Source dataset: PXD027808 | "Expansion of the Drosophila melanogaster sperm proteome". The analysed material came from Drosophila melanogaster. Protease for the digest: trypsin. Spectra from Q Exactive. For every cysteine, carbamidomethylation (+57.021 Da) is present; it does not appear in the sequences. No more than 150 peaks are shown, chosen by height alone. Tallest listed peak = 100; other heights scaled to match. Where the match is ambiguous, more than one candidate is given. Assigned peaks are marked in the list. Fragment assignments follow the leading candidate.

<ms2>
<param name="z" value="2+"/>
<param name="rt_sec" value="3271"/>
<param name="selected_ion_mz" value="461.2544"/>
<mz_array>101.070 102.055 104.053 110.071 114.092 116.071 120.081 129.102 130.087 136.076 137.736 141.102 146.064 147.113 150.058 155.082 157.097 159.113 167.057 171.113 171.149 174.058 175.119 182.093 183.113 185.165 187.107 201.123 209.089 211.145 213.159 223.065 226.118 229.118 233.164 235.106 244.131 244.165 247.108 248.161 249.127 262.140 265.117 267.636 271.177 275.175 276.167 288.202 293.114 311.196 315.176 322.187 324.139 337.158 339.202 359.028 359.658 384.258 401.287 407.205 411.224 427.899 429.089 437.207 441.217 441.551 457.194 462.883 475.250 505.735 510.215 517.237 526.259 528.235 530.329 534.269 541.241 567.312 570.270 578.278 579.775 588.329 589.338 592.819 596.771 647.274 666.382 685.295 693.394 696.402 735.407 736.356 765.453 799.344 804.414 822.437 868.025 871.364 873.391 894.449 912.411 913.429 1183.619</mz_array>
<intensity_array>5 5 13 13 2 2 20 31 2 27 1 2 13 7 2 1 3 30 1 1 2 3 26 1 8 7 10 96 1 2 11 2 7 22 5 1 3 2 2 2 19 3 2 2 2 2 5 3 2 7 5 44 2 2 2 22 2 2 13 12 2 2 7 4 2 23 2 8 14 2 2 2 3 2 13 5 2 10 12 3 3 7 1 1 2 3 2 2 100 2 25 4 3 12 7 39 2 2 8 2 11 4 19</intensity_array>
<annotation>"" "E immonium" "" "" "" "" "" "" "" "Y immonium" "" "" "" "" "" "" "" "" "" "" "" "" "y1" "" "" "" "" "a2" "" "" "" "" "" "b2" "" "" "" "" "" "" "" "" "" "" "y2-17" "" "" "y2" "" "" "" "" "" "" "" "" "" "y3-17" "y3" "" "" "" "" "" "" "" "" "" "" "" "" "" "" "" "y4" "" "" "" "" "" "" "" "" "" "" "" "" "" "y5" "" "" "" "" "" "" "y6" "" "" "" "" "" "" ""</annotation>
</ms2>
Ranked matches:
1. VEYELLR | 98%
Molecular formula: C42H68N10O13
Calculated monoisotopic mass: 920.4967 Da
Explained intensity: 37%
Precursor neutral mass: 920.494 Da
Order not fixed by the main ion series: none
Probably mixed in: DIDKLNDYMTR, charge 3, m/z 461.89; its peaks: y2 276.167, y3 407.205, y4 570.270, y5 685.295, y6 799.344